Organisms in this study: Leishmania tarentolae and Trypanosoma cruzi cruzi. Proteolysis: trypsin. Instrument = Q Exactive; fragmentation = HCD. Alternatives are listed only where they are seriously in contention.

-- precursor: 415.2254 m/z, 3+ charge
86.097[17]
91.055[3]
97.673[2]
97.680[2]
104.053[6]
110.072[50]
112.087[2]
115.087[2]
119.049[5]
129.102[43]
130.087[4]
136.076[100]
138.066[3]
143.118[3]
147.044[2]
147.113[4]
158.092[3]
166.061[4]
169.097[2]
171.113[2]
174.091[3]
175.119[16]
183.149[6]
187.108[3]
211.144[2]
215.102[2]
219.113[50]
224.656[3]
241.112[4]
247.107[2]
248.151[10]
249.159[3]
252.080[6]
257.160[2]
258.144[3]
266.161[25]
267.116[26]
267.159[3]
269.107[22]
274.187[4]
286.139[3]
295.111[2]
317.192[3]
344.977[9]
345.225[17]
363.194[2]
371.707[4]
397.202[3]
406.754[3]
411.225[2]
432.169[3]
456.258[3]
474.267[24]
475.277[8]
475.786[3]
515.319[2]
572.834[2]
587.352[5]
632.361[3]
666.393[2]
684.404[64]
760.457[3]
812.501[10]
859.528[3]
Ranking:
1. YMHKPIEAVR (99%)
Precursor error: +0.0 ppm
Explained intensity: 68%
Bond coverage: 8 of 9
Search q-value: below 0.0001
Protein: G domain-containing protein (LtaPh_3527800, A0A640KT56)
Protein positions: 27-36
Order not fixed by the main ion series: Y1-M2
Assigned peaks:
| m/z | ion |
|---|---|
| 86.097 | immonium L/I |
| 104.053 | immonium M |
| 110.072 | immonium H |
| 112.087 | immonium R-17 |
| 136.076 | immonium Y |
| 143.118 | int. AV-28 |
| 158.092 | y1-17 |
| 171.113 | int. AV |
| 175.119 | y1 |
| 183.149 | int. PI-28 |
| 211.144 | int. PI |
| 241.112 | int. MH-28 |
| 257.160 | y2-17 |
| 266.161 | int. HK |
| 267.116 | a2 |
| 269.107 | int. MH |
| 274.187 | y2 |
| 295.111 | b2 |
| 317.192 | y8^3 |
| 345.225 | y3 |
| 397.202 | int. MHK |
| 406.754 | y7^2 |
| 411.225 | int. PIEA |
| 432.169 | b3 |
| 456.258 | y4-18 |
| 474.267 | y4 |
| 587.352 | y5 |
| 666.393 | y6-18 |
| 684.404 | y6 |
| 812.501 | y7 |